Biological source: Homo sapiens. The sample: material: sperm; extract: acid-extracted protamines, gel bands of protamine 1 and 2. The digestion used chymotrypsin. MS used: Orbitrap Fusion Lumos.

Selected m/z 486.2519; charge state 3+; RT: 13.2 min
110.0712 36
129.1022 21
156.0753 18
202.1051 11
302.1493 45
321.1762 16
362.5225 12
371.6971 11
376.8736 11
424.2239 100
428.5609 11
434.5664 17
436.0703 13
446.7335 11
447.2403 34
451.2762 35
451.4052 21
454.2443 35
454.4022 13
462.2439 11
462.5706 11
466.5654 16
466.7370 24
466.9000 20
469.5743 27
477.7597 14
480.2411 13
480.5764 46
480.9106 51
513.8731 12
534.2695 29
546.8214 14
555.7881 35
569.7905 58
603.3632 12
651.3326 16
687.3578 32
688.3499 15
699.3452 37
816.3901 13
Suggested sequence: RARQEEGTRAPW
Confidence: 0.70
Peaks accounted for: {"y2": 302.1493, "b5²⁺": 321.1762, "prec-H2O³⁺": 480.2411, "prec-NH3³⁺": 480.5764, "prec-NH3³⁺ 13C": 480.9106, "b9-NH3²⁺": 534.2695, "b10-NH3²⁺": 569.7905, "y6": 687.3578, "y7": 816.3901}